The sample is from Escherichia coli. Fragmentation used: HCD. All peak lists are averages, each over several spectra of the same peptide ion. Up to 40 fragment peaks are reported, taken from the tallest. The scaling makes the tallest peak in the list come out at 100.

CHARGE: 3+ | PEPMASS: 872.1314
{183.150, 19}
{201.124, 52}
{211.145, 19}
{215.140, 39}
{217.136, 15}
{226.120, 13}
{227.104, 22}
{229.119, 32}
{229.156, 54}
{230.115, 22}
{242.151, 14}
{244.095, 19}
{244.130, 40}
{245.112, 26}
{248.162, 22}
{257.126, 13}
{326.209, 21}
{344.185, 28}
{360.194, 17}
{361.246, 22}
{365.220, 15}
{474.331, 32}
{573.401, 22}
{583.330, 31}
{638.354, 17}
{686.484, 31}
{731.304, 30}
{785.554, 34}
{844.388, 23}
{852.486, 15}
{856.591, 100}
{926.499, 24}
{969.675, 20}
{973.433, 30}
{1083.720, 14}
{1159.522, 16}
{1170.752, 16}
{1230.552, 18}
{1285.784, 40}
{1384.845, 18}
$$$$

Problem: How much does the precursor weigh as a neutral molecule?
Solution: That works out to 2613.372 Da: (m/z − 1.00728) × 3.

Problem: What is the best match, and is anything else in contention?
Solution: DLDQQMIEWAVDSNIAVLVLLTK
Posterior probability: 0.99
Other candidates: none in contention

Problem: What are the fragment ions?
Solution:
ion	m/z
a2	201.124
internal LT	215.140
b2	229.119
y4-NH3++	229.156
internal DQ	244.095
y2	248.162
internal QQ	257.126
y3	361.246
y4	474.331
y5	573.401
y6	686.484
b6	731.304
y7	785.554
b7	844.388
y8	856.591
y9	969.675
b8	973.433
y10	1083.720
b9	1159.522
y11	1170.752
b10	1230.552
y12	1285.784
y13	1384.845

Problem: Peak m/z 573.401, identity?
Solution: m/z 573.401 is assigned as y5, that is, the last 5 residues (VLLTK), charge 1+.

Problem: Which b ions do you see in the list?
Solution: b2, b6, b7, b8, b9 and b10.

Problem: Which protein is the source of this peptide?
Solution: Probable GTP-binding protein EngB (engB, P0A6P7), residues 124 to 146.

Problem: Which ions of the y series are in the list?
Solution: y2, y3, y4, y5, y6, y7, y8, y9, y10, y11, y12 and y13.